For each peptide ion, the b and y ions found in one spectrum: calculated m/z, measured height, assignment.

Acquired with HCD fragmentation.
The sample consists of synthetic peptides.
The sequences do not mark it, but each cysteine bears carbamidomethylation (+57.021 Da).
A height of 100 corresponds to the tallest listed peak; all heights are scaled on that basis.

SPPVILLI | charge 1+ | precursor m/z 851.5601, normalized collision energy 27
<peaks>
185.09/6 [b2]
245.19/2 [y2]
282.14/8 [b3]
381.21/33 [b4]
471.35/3 [y4]
494.30/66 [b5]
607.38/100 [b6]
667.48/6 [y6]
720.47/92 [b7]
764.53/5 [y7]
</peaks>

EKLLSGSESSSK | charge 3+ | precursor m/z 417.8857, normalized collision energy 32
<peaks>
147.11/42 [y1]
204.61/6 [y4++]
234.14/51 [y2]
312.65/5 [y6++]
321.18/43 [y3]
371.23/17 [b3]
408.21/100 [y4]
441.21/18 [y9++]
484.31/5 [b4]
537.25/47 [y5]
624.28/38 [y6]
681.30/36 [y7]
768.34/17 [y8]
</peaks>

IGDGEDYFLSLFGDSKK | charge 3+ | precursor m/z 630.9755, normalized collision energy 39
<peaks>
147.11/24 [y1]
171.11/26 [b2]
275.21/24 [y2]
286.14/8 [b3]
341.18/9 [y6++]
343.16/1 [b4]
362.24/73 [y3]
397.72/2 [y7++]
441.24/3 [y8++]
472.20/8 [b5]
477.27/19 [y4]
497.78/2 [y9++]
534.29/86 [y5]
587.23/16 [b6]
681.36/100 [y6]
710.36/1 [y12++]
750.29/12 [b7]
794.44/35 [y7]
881.47/97 [y8]
889.42/1 [y16++]
897.36/10 [b8]
994.56/48 [y9]
1141.63/30 [y10]
1304.69/8 [y11]
1419.72/7 [y12]
</peaks>

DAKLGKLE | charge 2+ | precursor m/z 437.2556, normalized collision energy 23
<peaks>
148.06/28 [y1]
187.07/13 [b2]
261.14/17 [y2]
307.19/1 [b6++]
315.17/10 [b3]
344.22/65 [y6++]
363.73/19 [b7++]
379.74/100 [y7++]
389.24/4 [y3]
428.25/56 [b4]
446.26/46 [y4]
485.27/3 [b5]
559.34/54 [y5]
613.37/12 [b6]
687.44/12 [y6]
726.45/12 [b7]
758.48/1 [y7]
</peaks>

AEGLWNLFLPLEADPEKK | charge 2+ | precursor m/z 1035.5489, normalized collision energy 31
<peaks>
147.11/3 [y1]
201.09/7 [b2]
258.11/30 [b3]
275.21/11 [y2]
371.19/12 [b4]
404.25/1 [y3]
501.30/76 [y4]
557.27/12 [b5]
570.32/1 [y10++]
616.33/8 [y5]
671.31/8 [b6]
687.37/12 [y6]
700.40/1 [y12++]
757.42/3 [y13++]
784.40/13 [b7]
816.41/7 [y7]
850.46/2 [y14++]
929.49/3 [y8]
931.47/9 [b8]
935.51/2 [y16++]
1026.55/100 [y9]
1044.55/6 [b9]
1139.63/37 [y10]
1286.70/48 [y11]
1399.78/17 [y12]
1513.83/21 [y13]
1699.91/7 [y14]
</peaks>

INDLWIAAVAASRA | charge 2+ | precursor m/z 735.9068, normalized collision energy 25
<peaks>
228.13/15 [b2]
333.19/8 [y3]
343.16/58 [b3]
404.23/20 [y4]
456.25/24 [b4]
475.26/35 [y5]
574.33/27 [y6]
642.32/42 [b5]
645.37/42 [y7]
691.38/12 [b13++]
716.40/100 [y8]
755.41/16 [b6]
826.45/5 [b7]
829.49/80 [y9]
897.48/9 [b8]
996.55/5 [b9]
1015.57/74 [y10]
1128.65/9 [y11]
1243.68/15 [y12]
1357.72/4 [y13]
</peaks>

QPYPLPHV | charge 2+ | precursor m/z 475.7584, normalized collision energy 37
<peaks>
118.09/10 [y1]
226.12/1 [b2]
255.15/50 [y2]
281.67/12 [y5++]
352.20/100 [y3]
389.18/1 [b3]
417.22/2 [b7++]
465.28/8 [y4]
562.33/14 [y5]
725.40/6 [y6]
</peaks>

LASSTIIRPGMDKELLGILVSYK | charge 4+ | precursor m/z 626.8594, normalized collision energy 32
<peaks>
147.11/30 [y1]
185.13/100 [b2]
199.11/9 [y3++]
272.16/10 [b3]
310.18/13 [y2]
359.19/3 [b4]
397.21/33 [y3]
460.24/5 [b5]
496.28/22 [y4]
609.36/33 [y5]
631.89/7 [y11++]
670.39/7 [b19+++]
682.40/12 [y18+++]
716.08/8 [y19+++]
722.44/7 [y6]
745.09/14 [y20+++]
750.40/14 [b14++]
774.10/59 [y21+++]
779.47/75 [y7]
783.43/5 [y14++]
797.78/23 [y22+++]
806.94/6 [b15++]
831.96/7 [y15++]
892.55/31 [y8]
910.01/6 [y16++]
966.55/14 [y17++]
1005.63/15 [y9]
1023.10/8 [y18++]
1073.62/7 [y19++]
1117.13/6 [y20++]
1134.68/6 [y10]
</peaks>